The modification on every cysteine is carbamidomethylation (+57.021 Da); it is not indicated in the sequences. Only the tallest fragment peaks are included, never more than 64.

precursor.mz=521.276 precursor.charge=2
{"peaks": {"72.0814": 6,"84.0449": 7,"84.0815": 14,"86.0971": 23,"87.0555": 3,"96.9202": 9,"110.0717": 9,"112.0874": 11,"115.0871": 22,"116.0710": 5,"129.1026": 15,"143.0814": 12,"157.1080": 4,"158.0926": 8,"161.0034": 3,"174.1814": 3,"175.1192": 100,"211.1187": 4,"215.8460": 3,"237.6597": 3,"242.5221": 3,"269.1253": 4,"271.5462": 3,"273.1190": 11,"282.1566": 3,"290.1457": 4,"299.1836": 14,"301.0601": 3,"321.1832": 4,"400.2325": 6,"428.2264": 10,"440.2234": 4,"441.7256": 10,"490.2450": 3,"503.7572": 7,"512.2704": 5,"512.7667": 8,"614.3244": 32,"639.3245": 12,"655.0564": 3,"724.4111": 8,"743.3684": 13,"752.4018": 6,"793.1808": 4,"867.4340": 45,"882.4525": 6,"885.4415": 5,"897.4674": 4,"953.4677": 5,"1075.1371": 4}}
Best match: AAREPNIDR (99%)
PTMs: none; Protein: Eukaryotic translation initiation factor 4B (EIF4B, P23588); Residues: 79-87; Organism: Homo sapiens
Interpreted peaks: 84.0449 E-H2O immonium | 86.0971 L/I immonium | 87.0555 N immonium | 112.0874 R-NH3 immonium | 115.0871 a2 | 143.0814 b2 | 157.1080 y1-H2O | 158.0926 y1-NH3 | 175.1192 y1 | 273.1190 y2-NH3 | 282.1566 b3-NH3 | 290.1457 y2 | 299.1836 b3 | 400.2325 a4 | 428.2264 b4 | 441.7256 y7-NH3^2+ | 512.2704 prec-H2O^2+ | 512.7667 prec-NH3^2+ | 614.3244 y5 | 639.3245 b6 | 724.4111 a7 | 743.3684 y6 | 752.4018 b7 | 867.4340 b8 | 882.4525 y7-NH3

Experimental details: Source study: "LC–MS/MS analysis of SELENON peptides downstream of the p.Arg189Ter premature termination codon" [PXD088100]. Material from Homo sapiens was analysed. Experimental condition: strain: HEK293; material: cultured cells; genotype: expressing wild-type SELENON (FLAG-tagged); treatment: sodium selenite; dose: 1 µM; extract: FLAG immunoprecipitation, gel-separated. Proteolytic enzyme: trypsin. Run on Q Exactive, fragmented with HCD.